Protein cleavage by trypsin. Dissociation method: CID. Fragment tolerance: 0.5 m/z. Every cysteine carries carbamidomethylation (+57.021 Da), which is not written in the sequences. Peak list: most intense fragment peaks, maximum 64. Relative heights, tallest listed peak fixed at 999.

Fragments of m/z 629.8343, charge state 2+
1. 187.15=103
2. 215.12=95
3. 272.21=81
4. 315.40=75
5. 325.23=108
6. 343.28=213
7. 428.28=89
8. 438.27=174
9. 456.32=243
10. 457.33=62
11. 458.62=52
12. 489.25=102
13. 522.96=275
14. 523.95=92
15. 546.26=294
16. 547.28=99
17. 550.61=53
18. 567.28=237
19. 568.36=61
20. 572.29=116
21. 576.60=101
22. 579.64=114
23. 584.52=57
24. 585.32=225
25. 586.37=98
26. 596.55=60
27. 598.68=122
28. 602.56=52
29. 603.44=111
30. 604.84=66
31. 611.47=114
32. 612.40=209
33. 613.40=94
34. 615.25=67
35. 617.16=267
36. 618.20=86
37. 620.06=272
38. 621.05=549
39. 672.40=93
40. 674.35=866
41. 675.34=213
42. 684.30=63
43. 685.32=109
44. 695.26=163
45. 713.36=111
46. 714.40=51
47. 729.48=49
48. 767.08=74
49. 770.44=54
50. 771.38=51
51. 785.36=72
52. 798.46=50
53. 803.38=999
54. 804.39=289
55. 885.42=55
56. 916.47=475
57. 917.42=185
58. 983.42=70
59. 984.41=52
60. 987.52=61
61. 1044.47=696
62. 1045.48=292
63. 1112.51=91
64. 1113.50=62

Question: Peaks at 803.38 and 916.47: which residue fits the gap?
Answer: Between the peaks lies a gap of 113.09, matching leucine or isoleucine (L/I), for which the residue mass is 113.08.

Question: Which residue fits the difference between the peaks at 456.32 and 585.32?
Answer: Measured gap 129.00 versus residue mass 129.04: a match to glutamate (E).

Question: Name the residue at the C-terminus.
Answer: K, that is, lysine.

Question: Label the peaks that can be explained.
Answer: 489.25 y4, 546.26 y5 +G, 674.35 y7 +GA, 803.38 y8 +E, 916.47 y9 +I, 987.52 y10 +A, 1044.47 y11 +G, 522.96 y11++, 215.12 b2 +TL, 272.21 b3 +G, 343.28 b4 +A, 456.32 b5 +I, 585.32 b6 +E, 713.36 b8 +GA, 770.44 b9 +G, 885.42 b10 +D, 1112.51 b12 +NI, 785.36 y8-H2O, 325.23 b4-H2O, 438.27 b5-H2O, 567.28 b6-H2O, 187.15 a2, 428.28 a5, 621.05 prec-H2O++, 457.33 b5 iso1, 547.28 y5 iso1, 568.36 b6-H2O iso1, 586.37 b6 iso1, 675.34 y7 iso1, 714.40 b8 iso1, 804.39 y8 iso1, 917.42 y9 iso1, 1045.48 y11 iso1, 1113.50 b12 iso1

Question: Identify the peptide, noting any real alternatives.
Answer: TLGAIEGAGDNIK (prob. 0.99)